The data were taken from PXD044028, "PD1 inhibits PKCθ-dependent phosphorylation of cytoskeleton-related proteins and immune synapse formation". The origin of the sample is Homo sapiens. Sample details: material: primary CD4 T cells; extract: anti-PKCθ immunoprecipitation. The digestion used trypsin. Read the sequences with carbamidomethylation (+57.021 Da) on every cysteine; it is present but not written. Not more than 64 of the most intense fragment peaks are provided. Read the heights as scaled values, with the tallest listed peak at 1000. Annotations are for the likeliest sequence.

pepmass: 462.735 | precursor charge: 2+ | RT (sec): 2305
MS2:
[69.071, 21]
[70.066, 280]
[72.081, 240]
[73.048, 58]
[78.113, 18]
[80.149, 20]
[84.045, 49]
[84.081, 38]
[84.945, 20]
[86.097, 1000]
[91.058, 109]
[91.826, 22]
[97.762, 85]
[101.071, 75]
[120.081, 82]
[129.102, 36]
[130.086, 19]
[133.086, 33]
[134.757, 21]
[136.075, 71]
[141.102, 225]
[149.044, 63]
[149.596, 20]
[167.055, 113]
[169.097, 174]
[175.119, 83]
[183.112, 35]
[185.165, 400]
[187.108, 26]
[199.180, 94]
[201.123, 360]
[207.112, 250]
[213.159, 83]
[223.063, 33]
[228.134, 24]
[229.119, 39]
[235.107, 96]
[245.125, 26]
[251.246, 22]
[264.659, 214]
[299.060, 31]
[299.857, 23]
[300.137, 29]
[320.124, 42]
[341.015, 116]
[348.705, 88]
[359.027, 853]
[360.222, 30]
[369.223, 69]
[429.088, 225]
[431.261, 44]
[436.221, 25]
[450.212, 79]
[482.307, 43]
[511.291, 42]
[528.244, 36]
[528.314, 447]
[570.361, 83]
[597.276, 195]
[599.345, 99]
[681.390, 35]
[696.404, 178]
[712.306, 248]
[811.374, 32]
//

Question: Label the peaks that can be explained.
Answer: [(175.12, "y1"), (450.21, "y4"), (597.28, "y5"), (712.31, "y6"), (811.37, "y7"), (213.16, "b2"), (245.13, "y2-NH3"), (185.17, "a2"), (320.12, "int. DFG"), (72.08, "imm V"), (86.10, "imm L/I"), (120.08, "imm F")]

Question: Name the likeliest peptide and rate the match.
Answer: IVDFGMSR
Confidence in the match: 99%
Lower-ranked matches: nothing close

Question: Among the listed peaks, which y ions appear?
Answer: y1, y4, y5, y6 and y7.

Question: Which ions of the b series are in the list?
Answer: b2.

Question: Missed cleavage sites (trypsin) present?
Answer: None.